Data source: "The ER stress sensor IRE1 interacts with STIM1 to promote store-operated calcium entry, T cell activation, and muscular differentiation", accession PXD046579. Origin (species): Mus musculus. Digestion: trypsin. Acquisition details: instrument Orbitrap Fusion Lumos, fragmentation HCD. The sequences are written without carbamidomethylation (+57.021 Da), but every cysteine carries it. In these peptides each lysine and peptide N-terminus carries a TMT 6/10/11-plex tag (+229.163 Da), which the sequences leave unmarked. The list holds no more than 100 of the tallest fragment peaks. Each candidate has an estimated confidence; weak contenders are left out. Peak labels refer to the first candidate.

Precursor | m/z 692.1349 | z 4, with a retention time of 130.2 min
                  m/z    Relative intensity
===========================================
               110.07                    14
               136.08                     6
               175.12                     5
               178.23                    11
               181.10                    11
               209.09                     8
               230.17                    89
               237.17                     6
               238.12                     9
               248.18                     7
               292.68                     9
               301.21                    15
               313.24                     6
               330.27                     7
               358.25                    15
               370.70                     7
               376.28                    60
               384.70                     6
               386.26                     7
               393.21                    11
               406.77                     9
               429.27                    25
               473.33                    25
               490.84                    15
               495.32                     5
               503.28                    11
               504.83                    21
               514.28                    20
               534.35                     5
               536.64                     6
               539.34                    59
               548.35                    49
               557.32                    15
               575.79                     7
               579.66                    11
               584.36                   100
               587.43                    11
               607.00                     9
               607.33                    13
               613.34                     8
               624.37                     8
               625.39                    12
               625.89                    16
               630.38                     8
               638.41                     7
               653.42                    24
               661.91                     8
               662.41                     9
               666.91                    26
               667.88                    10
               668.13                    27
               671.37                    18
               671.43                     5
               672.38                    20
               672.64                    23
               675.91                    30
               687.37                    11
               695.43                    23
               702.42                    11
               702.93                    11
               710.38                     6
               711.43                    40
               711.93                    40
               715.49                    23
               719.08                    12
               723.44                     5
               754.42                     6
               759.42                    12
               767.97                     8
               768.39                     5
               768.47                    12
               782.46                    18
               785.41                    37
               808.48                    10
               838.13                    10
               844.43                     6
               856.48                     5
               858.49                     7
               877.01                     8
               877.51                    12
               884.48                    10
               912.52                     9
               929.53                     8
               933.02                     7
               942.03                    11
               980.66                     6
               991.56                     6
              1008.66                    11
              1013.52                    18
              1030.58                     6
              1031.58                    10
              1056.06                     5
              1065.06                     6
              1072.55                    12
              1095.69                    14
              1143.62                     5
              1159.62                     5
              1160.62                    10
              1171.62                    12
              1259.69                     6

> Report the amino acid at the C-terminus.
Lysine (K).

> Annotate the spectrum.
imm H (110.07); imm Y (136.08); intact tag (230.17); b1 (301.21); y1 (376.28); b2 (429.27); b9+++ (503.28); y2 (539.34); b3 (557.32); b8++ (575.79); int. EHK (624.37); y3 (638.41); b4 (671.37); y4 (695.43); int. VEHK (723.44); b9++ (754.42); b5-NH3 (768.39); y5 (782.46); b5 (785.41); y10++ (808.48); a6 (856.48); y11++ (877.01); y11++ iso1 (877.51); b6 (884.48); y6 (929.53); b7 (1013.52); y7 (1030.58); y8 (1159.62); y16-NH3++ (1160.62)

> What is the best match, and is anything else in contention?
  AQQNNVEHKVETFSGVYK	almost certain

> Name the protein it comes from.
Small ribosomal subunit protein eS7 (Rps7, P62082), residues 161 to 178.

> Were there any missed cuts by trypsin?
The missed-cleavage count is 1, with no cut after K9.

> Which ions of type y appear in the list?
y1, y2, y3, y4, y5, y6, y7, y8, y10 and y11.